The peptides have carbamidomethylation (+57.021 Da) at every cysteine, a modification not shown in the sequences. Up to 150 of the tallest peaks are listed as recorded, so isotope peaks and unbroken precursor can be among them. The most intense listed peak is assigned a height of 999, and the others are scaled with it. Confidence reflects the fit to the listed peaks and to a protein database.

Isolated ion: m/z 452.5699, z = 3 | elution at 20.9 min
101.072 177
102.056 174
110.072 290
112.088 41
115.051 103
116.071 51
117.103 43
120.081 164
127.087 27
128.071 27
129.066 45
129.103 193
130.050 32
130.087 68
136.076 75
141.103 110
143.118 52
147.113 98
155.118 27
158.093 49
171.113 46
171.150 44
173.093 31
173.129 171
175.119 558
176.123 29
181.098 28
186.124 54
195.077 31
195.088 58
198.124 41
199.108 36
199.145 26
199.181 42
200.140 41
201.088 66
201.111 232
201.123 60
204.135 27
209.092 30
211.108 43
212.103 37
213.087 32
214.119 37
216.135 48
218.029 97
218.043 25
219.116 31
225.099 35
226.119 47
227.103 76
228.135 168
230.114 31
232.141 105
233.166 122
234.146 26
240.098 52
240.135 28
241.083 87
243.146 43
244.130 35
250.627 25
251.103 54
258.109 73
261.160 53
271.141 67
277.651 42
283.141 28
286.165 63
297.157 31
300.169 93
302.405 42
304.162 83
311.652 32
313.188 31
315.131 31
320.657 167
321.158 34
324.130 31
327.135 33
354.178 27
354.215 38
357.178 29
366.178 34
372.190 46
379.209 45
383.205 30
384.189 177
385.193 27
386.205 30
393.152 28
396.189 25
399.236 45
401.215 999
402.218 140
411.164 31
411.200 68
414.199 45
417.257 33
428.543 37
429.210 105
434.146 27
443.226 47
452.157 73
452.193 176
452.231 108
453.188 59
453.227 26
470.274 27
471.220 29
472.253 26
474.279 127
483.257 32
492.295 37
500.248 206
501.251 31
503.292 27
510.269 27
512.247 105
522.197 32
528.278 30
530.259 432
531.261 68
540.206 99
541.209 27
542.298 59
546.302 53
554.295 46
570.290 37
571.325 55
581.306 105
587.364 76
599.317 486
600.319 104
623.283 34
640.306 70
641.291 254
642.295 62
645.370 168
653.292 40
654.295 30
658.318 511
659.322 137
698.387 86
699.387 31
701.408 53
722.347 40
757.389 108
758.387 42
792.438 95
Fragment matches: 401.215: y3 | 175.119: y1 | 658.318: y5 | 599.317: b5 | 530.259: y4 | 641.291: y5-NH3 | 201.111: y3 2+ | 500.248: b4 | 384.189: y3-NH3 | 101.072: Q immonium | 102.056: E immonium | 228.135: internal-VQ | 320.657: y5-H2O 2+ | 402.218: y3 13C | 659.322: y5 13C | 757.389: y6 | 512.247: y4-H2O | 581.306: b5-H2O | 429.210: b3 | 600.319: b5 13C | 300.169: b2 | 698.387: b6 | 304.162: y2 | 227.103: internal-EP | 258.109: internal-QE | 640.306: y5-H2O | 531.261: y4 13C | 411.200: b3-H2O | 201.088: internal-EA | 642.295: y5-NH3 13C | 542.298: internal-K[+114.0429]EAV | 571.325: a5 | 143.118: internal-AV-CO | 240.098: internal-QE-H2O | 158.093: y1-NH3 | 443.226: internal-K[+114.0429]EA | 372.190: internal-K[+114.0429]E | 171.113: internal-AV | 171.150: internal-VV-CO | 758.387: y6 13C | 200.140: internal-VQ-CO | 112.088: R-NH3 immonium | 199.108: internal-EP-CO | 321.158: y5-H2O 2+ 13C | 173.093: internal-EA-CO | 230.114: internal-QE-CO | 699.387: b6 13C | 501.251: b4 13C | 383.205: y3-H2O | 209.092: internal-EP-H2O | 357.178: internal-VQE | 176.123: y1 13C | 283.141: b2-NH3 | 354.178: internal-K[+114.0429]E-H2O | 385.193: y3-NH3 13C | 472.253: a4 | 199.145: internal-VV | 250.627: b4 2+
Candidates, best first:
* GK[+114.0429]EAVVQEPER (confidence 0.99)
Modifications: a diglycine remnant of ubiquitin on K2 | Formula: C56H94N18O21 | Monoisotopic mass: 1354.6841 Da | Precursor mass error: +2.8 ppm | Explained intensity: 57% | Backbone bonds with an ion: 9 of 10 | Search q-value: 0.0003 | Source protein: Probable ATP-dependent RNA helicase DDX27 (DDX27, Q96GQ7) | Protein positions: 609-619 | Measured neutral mass: 1354.688 Da | Residues the ladder does not order: G1-K2

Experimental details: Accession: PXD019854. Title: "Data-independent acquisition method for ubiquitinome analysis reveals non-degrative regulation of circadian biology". Sample organism: Homo sapiens. Sample conditions: strain: U2OS; material: cells; treatment: MG132 (proteasome inhibitor); dose: 10 µM; time: 4 h; medium: DMEM with 10% fetal bovine serum; extract: diGly (K-ε-GG) antibody enrichment; fraction: pool P2. Cleaved with trypsin. MS/MS on Q Exactive, fragmentation by HCD.